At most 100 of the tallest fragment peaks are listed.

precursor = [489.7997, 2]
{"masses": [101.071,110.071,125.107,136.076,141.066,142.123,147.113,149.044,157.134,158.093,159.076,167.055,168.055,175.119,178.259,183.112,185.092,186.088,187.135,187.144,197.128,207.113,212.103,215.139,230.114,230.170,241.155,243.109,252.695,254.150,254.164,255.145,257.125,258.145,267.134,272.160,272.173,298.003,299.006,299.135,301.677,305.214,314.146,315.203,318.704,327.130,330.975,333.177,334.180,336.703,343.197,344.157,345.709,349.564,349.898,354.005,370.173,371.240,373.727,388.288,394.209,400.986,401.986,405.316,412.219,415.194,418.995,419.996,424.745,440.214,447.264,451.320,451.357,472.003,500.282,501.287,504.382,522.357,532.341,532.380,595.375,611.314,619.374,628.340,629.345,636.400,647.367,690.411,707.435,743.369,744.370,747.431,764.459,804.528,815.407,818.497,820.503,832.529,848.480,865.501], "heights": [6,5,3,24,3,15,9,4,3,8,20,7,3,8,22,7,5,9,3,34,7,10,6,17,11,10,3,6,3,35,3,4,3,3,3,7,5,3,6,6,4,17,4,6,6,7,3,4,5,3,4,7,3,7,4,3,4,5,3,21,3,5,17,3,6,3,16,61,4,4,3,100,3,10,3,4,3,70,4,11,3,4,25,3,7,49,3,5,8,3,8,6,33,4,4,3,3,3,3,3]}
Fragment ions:
- y1, 451.320
- y2, 522.357
- y3, 636.400
- y4, 707.435
- y5, 764.459
- y6, 865.501
- b2, 215.139
- b3, 272.160
- b4, 343.197
- y3-NH3, 619.374
- y4-NH3, 690.411
- y4-NH3++, 345.709
- y5-NH3, 747.431
- y6-NH3, 848.480
- y6-NH3++, 424.745
- b2-H2O, 197.128
- b3-H2O, 254.150
- b5-NH3, 440.214
- a2, 187.144
- a4, 315.203
- int TG-H2O, 141.066
- int AN-CO, 158.093
- int TG, 159.076
- int AN, 186.088
- int TGA-H2O, 212.103
- int TGA, 230.114
- int GAN, 243.109
- int ANA, 257.125
- int GANA, 314.146
- int TGAN, 344.157
- cleaved tag, 305.214
Peptide matches:
- ITGANAK(tmtpro), 99%
Elemental formula: C36[13C]7H76N10[15N]2O13
Monoisotopic mass: 977.5830 Da
Precursor mass error: +1.8 ppm
Backbone bonds with an ion: 6 of 6
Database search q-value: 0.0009

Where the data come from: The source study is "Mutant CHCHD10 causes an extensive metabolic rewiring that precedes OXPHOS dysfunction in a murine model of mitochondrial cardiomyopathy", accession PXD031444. Biological source: Mus musculus. Sample conditions: material: heart. Peptides were generated by digestion with trypsin. Precursors were fragmented using HCD; instrument: Orbitrap Fusion Lumos.